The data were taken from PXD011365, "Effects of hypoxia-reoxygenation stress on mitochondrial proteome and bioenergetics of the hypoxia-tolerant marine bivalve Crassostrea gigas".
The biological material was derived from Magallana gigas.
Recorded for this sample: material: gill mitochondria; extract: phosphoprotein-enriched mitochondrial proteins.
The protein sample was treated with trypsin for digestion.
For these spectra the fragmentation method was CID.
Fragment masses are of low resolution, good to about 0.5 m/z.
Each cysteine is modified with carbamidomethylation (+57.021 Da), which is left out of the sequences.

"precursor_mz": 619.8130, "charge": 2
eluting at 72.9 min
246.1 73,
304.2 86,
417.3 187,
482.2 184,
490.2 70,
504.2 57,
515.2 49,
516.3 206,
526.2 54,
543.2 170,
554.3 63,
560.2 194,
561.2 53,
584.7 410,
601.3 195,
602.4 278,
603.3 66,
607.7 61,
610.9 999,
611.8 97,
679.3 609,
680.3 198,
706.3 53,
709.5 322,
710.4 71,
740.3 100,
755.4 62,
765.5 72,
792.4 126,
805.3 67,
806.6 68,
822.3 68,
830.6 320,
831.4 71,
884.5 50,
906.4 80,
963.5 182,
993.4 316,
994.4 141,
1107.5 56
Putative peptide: MNSNIYVLER (99%)
Mods: none
Precursor error: -0.9 ppm
Backbone bonds with an ion: 8 of 9
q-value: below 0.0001
Source protein: Fibronectin type-III domain-containing protein (A0A8W8J8N7)
Location: 165-174
Organism: Magallana gigas
Observed mass: 1237.611 Da
Residues the ladder does not order: E9-R10
Peak annotations:
- parent-H2O++, 610.9
- y5, 679.3
- y8, 993.4
- y4, 516.3
- y5 13C, 680.3
- b5, 560.2
- y3, 417.3
- b5-NH3, 543.2
- y8 13C, 994.4
- y6, 792.4
- y2, 304.2
- y7, 906.4
- b2, 246.1
- b7, 822.3
- b7-NH3, 805.3
- y9++, 554.3
- y9, 1107.5
- b5 13C, 561.2
- b6-NH3, 706.3